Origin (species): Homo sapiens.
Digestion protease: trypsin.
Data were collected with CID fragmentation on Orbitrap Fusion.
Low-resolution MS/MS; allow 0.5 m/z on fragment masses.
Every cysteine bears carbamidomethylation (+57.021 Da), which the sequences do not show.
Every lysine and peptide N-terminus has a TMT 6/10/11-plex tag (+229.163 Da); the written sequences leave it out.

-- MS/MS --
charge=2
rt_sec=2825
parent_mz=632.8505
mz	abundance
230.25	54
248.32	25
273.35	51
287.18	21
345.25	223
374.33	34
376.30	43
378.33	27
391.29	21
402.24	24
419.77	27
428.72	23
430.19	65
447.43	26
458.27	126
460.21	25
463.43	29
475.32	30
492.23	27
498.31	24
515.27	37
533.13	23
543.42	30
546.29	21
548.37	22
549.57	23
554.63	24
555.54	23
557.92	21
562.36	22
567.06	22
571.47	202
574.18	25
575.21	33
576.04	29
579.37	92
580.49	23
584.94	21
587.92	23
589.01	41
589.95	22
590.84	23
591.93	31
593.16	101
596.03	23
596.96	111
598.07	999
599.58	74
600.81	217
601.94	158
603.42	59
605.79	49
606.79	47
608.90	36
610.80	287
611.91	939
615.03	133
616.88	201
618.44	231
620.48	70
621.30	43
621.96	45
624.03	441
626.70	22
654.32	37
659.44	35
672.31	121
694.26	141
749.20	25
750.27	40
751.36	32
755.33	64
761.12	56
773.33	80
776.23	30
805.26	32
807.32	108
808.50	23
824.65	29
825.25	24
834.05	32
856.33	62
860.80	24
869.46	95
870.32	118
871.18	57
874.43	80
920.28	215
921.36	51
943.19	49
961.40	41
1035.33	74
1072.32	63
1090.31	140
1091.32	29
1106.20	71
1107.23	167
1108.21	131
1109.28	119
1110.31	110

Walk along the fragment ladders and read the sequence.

The precursor has m/z 632.8505 and charge 2+, which gives a neutral mass of 1263.686 Da.

Beginning at water plus a proton (19.018), read the y ions from the C-terminus:
y? 492.23: +473.21 = a gap of unknown composition
y? 593.16: +100.93 = T
y? 694.26: +101.10 = T
y? 807.32: +113.06 = L/I
y? 920.28: +112.96 = L/I
From the last y ion up to MH+: 344.41 = D with the terminal +229.16

b ladder (N-terminus first), start = proton (1.007):
b1 345.25: +344.24 = D with the terminal +229.16
b2 458.27: +113.02 = L/I
b3 571.47: +113.20 = L/I
b4 672.31: +100.84 = T
b5 773.33: +101.02 = T
b6 874.43: +101.10 = T
b7 961.40: +86.97 = S
b8 1090.31: +128.91 = E
Remainder from the last b ion to MH+ minus water: 156.37 = R

The matching sequence is DLLTTTSER, which has a calculated mass of 1263.687 Da. The ladders do not distinguish L from I.

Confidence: near certain, 99%
Interpreted peaks: b1 at 345.25, a2 at 430.19, b2 at 458.27, y4 at 492.23, b3 at 571.47, y5-H2O at 575.21, y5 at 593.16, precursor-H2O^2+ at 624.03, b4-H2O at 654.32, b4 at 672.31, y6 at 694.26, b5-H2O at 755.33, b5 at 773.33, y7 at 807.32, y7 13C at 808.50, b6-H2O at 856.33, b6 at 874.43, y8 at 920.28, y8 13C at 921.36, b7 at 961.40, b8 at 1090.31, b8 13C at 1091.32